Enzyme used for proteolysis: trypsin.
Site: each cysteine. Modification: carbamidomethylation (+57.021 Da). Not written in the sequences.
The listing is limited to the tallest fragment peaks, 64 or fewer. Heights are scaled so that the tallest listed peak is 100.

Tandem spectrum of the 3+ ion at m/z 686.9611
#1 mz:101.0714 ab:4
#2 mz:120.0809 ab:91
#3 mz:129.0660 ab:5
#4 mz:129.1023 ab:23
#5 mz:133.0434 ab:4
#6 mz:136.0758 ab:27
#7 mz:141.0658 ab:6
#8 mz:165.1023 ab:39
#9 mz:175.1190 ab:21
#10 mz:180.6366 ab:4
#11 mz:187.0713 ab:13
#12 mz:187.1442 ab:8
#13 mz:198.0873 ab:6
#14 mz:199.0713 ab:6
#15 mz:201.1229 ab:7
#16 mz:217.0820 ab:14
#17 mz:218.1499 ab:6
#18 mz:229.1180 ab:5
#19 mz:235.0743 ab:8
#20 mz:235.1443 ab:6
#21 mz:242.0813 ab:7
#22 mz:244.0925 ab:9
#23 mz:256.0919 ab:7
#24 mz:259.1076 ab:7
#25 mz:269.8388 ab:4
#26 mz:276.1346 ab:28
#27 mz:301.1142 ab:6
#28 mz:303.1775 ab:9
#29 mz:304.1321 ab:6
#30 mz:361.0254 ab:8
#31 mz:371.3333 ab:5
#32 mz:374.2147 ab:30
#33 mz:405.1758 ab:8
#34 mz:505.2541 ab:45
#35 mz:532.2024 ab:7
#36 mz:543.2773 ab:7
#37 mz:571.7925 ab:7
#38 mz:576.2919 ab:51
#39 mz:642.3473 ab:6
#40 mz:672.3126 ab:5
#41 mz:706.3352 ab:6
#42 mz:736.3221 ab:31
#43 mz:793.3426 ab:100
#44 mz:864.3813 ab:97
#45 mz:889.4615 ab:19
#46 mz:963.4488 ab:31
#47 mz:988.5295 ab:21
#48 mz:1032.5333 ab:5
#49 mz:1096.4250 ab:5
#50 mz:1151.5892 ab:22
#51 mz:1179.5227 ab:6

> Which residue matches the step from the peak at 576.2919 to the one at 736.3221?
The residue matching the gap of 160.0302 is cysteine (C) with carbamidomethylation, residue mass 160.0306.

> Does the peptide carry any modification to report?
Yes, report oxidation on M8.

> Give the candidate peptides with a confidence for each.
GENEFGVM(ox)SEVAGCAMAGAR (99%)

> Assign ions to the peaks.
101.0714 -> AG-CO internal, 120.0809 -> F immonium, 129.0660 -> AG internal, 133.0434 -> C(cam) immonium, 175.1190 -> y1, 187.0713 -> b2, 199.0713 -> SE-H2O internal, 201.1229 -> EV-CO internal, 217.0820 -> SE internal, 229.1180 -> EV internal, 235.0743 -> M(ox)S internal, 244.0925 -> EN internal, 301.1142 -> b3, 303.1775 -> y3, 304.1321 -> GVM(ox) internal, 374.2147 -> y4, 505.2541 -> y5, 576.2919 -> y6, 736.3221 -> y7, 793.3426 -> y8, 864.3813 -> y9, 963.4488 -> y10, 1096.4250 -> b10, 1179.5227 -> y12

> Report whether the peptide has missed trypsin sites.
It has none.

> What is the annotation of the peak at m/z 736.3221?
m/z 736.3221, ion y7, the last 7 residues (CAMAGAR), charge 1+.

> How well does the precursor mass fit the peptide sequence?
Calculation gives m/z 686.9608, hence an error of +0.5 ppm.